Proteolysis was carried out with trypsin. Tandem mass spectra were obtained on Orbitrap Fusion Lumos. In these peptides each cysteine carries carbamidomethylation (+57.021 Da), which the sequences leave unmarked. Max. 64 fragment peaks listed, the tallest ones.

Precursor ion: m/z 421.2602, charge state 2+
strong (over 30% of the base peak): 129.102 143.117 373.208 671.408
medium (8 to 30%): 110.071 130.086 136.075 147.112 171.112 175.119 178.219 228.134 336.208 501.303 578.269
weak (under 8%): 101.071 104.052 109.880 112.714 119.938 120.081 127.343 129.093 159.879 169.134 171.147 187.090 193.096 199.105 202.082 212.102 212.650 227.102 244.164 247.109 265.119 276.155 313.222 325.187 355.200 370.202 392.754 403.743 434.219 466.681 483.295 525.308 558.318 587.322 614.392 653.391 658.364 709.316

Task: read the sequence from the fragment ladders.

The precursor has m/z 421.2602 and charge 2+, which gives a neutral mass of 840.506 Da.

y series, C-terminal residue first, counted from water plus a proton (19.018):
y1 147.112: +128.094 = K
y2 276.155: +129.043 = E
y3 373.208: +97.053 = P
y4 501.303: +128.095 = K
y5 614.392: +113.089 = L/I
y6 671.408: +57.016 = G
The gap from the last y ion to the whole peptide (MH+) is 170.11, which corresponds to a gap consistent with A + V, or G + L/I

Reading the b ions from the N-terminus, with a proton (1.007) as the start:
b2 171.112: +170.105 = a gap consistent with A + V, or G + L/I
b3 228.134: +57.022 = G

Together the steps give [170.105]GLKPEK, with each open stretch written as its mass. Leu and Ile weigh the same, so both are written L.

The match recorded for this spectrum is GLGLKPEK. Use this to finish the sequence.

The gap of 170.105 is GL, calculated 170.106.
Calculated mass 840.507 Da; observed 840.506 Da.

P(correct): 0.99
Assigned peaks: 129.102 is y1-18, 130.086 is y1-17, 143.117 is a2, 147.112 is y1, 171.112 is b2, 227.102 is int(PE), 228.134 is b3, 276.155 is y2, 336.208 is y6(2+), 355.200 is y3-18, 373.208 is y3, 392.754 is y7(2+), 483.295 is y4-18, 501.303 is y4, 614.392 is y5, 653.391 is y6-18, 671.408 is y6